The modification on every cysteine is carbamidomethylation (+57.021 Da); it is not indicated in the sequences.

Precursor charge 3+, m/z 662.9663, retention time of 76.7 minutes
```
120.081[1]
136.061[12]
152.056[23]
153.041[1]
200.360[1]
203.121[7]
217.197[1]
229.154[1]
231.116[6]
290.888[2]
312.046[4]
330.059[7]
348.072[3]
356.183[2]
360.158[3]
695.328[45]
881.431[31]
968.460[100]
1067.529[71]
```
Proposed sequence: MVEAPS[Phospho]PQVSSVFQNMR
Confidence: 90%
Runners-up: none
Modified residues: phosphorylation on S6
Formula: C81H132N23O29PS2
Theoretical neutral mass: 1985.8740 Da
Error: +1.5 ppm
Cleavages seen: 6 of 16
Protein match: DNA helicase B (Helb, Q6NVF4)
Location: 1021-1037
Protein's organism: Mus musculus
Measured neutral mass: 1985.877 Da
Stretches of unproven order: M1-V2, A4-Q8, S11-V12, F13-R17
Peak assignments: imm. F 120.081; a2 203.121; b2 231.116; b3 360.158; y5 695.328; y7 881.431; y8 968.460; y9 1067.529

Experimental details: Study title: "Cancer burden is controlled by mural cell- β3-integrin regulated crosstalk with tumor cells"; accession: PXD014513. In terms of species, the sample is from Mus musculus. Sample details: extract: TiO2 phosphopeptide enrichment. The enzyme used for digestion was trypsin. What were the spectra measured on? Q Exactive Plus.